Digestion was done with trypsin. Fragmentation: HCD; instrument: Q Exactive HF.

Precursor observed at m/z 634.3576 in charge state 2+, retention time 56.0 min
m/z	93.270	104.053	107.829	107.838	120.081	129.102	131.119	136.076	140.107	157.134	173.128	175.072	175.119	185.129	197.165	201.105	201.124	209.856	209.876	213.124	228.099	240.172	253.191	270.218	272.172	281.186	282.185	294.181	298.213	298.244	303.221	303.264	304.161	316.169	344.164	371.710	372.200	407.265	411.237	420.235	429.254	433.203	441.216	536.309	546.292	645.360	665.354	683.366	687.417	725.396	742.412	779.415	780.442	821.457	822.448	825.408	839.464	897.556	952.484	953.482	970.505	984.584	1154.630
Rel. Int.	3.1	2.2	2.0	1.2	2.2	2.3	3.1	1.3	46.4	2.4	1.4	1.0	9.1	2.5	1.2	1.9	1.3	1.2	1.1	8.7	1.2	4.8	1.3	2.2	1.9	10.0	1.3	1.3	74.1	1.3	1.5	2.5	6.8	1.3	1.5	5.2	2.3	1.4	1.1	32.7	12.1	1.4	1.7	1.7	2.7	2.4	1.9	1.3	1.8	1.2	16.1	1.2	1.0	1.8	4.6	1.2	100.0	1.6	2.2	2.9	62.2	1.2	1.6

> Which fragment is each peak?
y1 +R at 175.119 | y2 +E at 304.161 | y3 +E at 433.203 | y4 +L at 546.292 | y5 +V at 645.360 | y6 +P at 742.412 | y6^2+ at 371.710 | y7 +P at 839.464 | y7^2+ at 420.235 | y8 +M at 970.505 | y9 +K(prop) at 1154.630 | b2 +LK(prop) at 298.213 | b3 +M at 429.254 | y7-18 at 821.457 | y8-17 at 953.482 | b2-17 at 281.186 | a2 at 270.218 | int PPV at 294.181 | int K(prop)M at 316.169 | int PPVL at 407.265 | int PPVLE at 536.309 | int PPVLEE at 665.354 | imm. M at 104.053

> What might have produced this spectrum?
LK(prop)MPPVLEER (90%)